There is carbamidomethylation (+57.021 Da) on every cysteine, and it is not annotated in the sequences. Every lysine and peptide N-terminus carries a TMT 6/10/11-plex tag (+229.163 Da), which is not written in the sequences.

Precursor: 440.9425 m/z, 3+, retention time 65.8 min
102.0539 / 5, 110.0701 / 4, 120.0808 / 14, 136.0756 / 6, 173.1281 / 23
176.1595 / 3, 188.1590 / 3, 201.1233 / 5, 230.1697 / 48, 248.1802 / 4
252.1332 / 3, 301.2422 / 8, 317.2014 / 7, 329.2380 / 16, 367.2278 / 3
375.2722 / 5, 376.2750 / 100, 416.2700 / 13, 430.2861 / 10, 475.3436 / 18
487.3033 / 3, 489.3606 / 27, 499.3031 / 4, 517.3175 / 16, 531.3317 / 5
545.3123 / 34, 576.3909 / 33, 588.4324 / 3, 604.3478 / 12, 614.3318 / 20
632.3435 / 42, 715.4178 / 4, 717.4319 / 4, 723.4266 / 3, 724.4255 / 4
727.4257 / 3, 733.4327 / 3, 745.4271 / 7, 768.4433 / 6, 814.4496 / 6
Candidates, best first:
#1 VSESLSLK	high, 99%
PTMs: only the fixed ones
Theoretical neutral mass: 1319.8066 Da
Error: -0.7 ppm
Bond coverage: 7 of 7
From protein: Alpha-2-macroglobulin (A2M, Q7SIH1)
Location: 964-971
Organism: Bos taurus
Stretches of unproven order: none
What each peak is:
ion	m/z
y1	376.28
intact tag	230.17
b4	632.34
b3	545.31
y3	576.39
y2	489.36
internal SL-CO	173.13
b4-H2O	614.33
a3	517.32
b1	329.24
b2	416.27
a4	604.35
a1	301.24
b5	745.43
b6-H2O	814.45
imm(E)	102.05
internal SL	201.12
a5	717.43

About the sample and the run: Source organism: Bos taurus. The sample: strain: Holstein; material: blood plasma. Protease used: trypsin. Note that the instrument was Q Exactive Plus.